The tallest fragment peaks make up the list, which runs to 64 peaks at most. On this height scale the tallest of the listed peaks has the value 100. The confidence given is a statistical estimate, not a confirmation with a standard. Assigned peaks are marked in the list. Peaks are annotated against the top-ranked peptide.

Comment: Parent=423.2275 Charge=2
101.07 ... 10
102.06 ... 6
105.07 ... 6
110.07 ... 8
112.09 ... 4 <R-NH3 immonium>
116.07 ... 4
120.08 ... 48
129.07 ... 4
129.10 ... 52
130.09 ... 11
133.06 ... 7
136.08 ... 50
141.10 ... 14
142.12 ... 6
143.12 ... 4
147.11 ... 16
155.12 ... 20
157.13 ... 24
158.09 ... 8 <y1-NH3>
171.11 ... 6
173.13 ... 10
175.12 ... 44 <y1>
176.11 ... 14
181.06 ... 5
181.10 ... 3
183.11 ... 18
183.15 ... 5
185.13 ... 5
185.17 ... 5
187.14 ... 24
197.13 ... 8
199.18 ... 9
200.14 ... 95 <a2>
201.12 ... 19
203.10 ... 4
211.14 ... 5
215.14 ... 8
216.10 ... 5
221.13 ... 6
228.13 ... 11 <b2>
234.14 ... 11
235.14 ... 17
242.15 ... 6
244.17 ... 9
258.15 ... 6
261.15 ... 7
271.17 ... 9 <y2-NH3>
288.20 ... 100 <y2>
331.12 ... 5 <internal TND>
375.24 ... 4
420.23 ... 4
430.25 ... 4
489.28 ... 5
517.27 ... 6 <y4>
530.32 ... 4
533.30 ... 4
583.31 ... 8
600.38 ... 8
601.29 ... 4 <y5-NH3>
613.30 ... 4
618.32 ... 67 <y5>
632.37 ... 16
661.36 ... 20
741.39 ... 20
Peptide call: NITNDIR
Match confidence: probable
Calculated monoisotopic mass: 844.4403 Da; Measured neutral mass: 844.440 Da; Order not fixed by the main ion series: N1-I2, N4-D5

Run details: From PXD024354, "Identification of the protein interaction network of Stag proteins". The specimen is from Homo sapiens. Sample conditions: strain: HCT116 RAD21-mAID-mClover OsTIR1; material: chromatin-bound protein immunoprecipitate. The peptides come from proteins digested with trypsin. What were the spectra measured on? Q Exactive. Processing: isotope clusters collapsed and converted to charge 1; other peaks left as measured.